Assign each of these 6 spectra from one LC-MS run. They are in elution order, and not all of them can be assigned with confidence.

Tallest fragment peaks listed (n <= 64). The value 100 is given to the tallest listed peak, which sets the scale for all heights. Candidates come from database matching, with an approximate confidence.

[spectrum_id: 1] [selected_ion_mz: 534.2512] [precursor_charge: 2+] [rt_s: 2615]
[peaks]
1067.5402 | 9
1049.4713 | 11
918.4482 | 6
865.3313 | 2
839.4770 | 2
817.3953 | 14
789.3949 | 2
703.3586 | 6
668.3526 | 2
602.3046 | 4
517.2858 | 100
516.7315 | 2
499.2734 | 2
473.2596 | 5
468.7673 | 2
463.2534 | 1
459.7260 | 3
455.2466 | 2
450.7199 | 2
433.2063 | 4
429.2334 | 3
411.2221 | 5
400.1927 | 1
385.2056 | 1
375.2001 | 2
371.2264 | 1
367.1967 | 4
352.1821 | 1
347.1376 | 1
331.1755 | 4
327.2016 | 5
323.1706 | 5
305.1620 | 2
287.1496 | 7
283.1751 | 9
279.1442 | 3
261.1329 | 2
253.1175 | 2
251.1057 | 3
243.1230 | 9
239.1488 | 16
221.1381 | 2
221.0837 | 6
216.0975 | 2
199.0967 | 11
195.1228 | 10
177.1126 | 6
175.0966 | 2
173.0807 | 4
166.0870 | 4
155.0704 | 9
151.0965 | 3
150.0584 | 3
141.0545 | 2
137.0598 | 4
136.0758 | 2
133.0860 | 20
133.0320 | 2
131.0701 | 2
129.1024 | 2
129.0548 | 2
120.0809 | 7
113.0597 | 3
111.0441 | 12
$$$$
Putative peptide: RPGSGFTNTM - likely
Fragment assignments:
F immonium: 120.0809
y1: 150.0584
y2: 251.1057
y3-H2O: 347.1376
b7 2+: 352.1821
b8-H2O 2+: 400.1927
b9-H2O 2+: 450.7199
b9 2+: 459.7260
b6: 602.3046
b7: 703.3586
b8: 817.3953
b9: 918.4482

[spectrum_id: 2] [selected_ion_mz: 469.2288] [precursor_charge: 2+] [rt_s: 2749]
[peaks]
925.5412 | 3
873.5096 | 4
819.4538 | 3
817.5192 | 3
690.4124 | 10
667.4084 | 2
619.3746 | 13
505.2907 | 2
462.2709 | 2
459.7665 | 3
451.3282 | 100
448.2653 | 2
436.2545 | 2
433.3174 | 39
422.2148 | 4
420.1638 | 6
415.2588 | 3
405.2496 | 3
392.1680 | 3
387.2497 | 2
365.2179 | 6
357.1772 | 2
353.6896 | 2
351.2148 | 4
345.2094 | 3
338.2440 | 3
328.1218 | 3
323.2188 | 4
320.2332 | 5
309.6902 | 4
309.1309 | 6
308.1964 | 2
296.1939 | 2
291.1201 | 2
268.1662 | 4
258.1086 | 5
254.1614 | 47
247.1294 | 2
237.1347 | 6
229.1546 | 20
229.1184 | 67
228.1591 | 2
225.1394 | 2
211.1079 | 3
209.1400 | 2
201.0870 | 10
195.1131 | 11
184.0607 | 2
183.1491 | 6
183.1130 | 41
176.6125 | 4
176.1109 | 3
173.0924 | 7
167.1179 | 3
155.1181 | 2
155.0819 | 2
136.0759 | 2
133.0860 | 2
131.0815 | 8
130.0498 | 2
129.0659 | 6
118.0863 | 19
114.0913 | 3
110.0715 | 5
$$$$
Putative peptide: unassigned

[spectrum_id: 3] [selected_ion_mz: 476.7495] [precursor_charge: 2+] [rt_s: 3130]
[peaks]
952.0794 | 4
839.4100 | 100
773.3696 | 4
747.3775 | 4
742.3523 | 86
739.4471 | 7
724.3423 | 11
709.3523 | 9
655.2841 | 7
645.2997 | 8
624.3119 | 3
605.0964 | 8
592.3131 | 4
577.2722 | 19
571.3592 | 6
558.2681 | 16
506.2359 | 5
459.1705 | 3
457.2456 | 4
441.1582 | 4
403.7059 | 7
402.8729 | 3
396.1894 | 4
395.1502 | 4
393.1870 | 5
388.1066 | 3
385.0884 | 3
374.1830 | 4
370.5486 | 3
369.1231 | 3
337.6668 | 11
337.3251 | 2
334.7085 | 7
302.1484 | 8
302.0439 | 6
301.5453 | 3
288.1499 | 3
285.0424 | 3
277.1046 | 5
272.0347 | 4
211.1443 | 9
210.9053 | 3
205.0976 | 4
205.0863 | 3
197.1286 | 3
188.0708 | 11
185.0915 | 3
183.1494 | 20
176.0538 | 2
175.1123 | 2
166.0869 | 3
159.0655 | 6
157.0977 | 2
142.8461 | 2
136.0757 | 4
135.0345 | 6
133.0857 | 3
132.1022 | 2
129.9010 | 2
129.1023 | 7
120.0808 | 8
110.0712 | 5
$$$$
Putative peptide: LPPSPSHAF - confident
Fragment assignments:
H immonium: 110.0712
F immonium: 120.0808
int PS-CO: 157.0977
y1: 166.0869
a2: 183.1494
int PS: 185.0915
b2: 211.1443
y3: 374.1830
int PSHA: 393.1870
int PSPSH: 506.2359
y5: 558.2681
int PSPSHA: 577.2722
y6: 645.2997
y7-H2O: 724.3423
y7: 742.3523
y8: 839.4100

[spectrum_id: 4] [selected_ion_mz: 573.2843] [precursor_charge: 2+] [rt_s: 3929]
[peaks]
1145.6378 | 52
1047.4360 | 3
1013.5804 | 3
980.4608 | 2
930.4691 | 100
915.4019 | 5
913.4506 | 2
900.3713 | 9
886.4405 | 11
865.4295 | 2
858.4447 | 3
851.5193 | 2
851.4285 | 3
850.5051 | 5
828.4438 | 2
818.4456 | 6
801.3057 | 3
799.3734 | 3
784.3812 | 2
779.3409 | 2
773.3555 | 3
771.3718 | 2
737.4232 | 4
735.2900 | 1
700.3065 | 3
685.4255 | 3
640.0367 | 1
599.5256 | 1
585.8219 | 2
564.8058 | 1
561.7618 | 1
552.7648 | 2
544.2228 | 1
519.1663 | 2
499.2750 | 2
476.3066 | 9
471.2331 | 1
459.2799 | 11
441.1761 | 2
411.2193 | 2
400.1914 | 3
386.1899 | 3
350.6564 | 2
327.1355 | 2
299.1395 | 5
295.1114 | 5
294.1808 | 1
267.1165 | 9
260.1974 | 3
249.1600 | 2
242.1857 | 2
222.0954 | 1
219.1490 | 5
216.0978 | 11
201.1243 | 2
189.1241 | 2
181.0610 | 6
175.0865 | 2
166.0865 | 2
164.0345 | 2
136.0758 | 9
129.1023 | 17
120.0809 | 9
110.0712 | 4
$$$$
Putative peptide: unassigned

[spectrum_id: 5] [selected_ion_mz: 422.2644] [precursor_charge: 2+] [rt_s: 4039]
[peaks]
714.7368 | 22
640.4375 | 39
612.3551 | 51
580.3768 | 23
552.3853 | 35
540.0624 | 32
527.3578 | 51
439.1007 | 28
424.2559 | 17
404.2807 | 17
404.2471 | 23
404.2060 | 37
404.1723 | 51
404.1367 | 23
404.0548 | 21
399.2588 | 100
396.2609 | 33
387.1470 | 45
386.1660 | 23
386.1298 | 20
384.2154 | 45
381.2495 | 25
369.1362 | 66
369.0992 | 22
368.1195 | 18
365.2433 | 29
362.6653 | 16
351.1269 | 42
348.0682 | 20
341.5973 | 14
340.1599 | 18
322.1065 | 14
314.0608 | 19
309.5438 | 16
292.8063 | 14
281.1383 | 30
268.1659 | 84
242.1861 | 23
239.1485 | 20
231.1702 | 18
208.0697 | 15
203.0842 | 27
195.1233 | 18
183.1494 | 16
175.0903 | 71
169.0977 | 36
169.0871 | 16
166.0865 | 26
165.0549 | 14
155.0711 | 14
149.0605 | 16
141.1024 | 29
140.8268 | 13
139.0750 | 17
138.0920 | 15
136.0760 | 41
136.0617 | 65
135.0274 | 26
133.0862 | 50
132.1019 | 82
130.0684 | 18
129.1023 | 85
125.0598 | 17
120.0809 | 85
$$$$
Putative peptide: none found

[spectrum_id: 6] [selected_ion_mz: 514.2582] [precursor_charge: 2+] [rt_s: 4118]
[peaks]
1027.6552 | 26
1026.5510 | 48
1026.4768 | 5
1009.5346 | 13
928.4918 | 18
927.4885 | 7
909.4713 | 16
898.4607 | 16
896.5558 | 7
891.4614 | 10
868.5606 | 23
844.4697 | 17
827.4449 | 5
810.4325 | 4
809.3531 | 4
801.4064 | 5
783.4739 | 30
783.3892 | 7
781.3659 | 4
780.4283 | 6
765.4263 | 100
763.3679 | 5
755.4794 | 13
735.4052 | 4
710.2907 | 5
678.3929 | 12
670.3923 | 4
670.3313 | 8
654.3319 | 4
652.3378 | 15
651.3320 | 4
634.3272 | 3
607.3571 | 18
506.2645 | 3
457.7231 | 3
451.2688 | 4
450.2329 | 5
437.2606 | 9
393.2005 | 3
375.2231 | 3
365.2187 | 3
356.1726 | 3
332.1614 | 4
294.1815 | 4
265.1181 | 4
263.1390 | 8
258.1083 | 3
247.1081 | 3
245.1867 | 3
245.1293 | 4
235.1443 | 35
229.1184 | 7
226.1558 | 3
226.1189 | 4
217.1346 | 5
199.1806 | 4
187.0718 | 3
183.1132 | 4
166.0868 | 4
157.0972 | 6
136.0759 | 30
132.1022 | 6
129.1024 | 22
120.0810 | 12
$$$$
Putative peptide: EYGEAIAKF - probable
Fragment assignments:
F immonium: 120.0810
Y immonium: 136.0759
y1: 166.0868
a2: 265.1181
y2: 294.1815
y3: 365.2187
y7: 735.4052
y8: 898.4607
Likely interfering peptide: VYSAGVYRL/2 at m/z 514.28, with y1 132.1022, b2 263.1390, y3 451.2688, y5 607.3571, y6 678.3929, y7 765.4263, y8 928.4918

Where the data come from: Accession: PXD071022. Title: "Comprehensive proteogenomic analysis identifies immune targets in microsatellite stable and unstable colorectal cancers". The sample was sourced from Homo sapiens. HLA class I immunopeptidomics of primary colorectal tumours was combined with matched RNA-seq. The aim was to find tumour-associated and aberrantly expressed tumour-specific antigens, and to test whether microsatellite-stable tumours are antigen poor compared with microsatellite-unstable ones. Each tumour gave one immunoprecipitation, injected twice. Protease: none. Acquisition was done on Orbitrap Ascend.